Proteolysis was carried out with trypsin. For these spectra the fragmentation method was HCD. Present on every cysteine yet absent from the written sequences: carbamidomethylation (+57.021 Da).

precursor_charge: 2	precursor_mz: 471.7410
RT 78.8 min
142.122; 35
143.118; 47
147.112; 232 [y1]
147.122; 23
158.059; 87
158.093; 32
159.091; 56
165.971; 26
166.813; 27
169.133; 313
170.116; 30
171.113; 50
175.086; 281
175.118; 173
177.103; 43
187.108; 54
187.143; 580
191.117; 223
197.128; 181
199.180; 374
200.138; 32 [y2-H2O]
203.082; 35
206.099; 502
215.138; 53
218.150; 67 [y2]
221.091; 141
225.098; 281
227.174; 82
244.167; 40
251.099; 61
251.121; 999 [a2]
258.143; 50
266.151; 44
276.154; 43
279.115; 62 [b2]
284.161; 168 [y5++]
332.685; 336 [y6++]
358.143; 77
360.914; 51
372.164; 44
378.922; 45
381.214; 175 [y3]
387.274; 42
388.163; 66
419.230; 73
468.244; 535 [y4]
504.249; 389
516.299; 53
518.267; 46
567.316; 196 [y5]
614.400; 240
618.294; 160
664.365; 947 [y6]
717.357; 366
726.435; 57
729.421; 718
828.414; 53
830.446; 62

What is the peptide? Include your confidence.
1. MFPVSYAK: 99%
Further peaks fit a co-eluting peptide: LLVNPMEK (2+, m/z 472.27): b2 at 227.174 | y2 at 276.154 | y4 at 504.249 | y5 at 618.294 | y6 at 717.357 | y7 at 830.446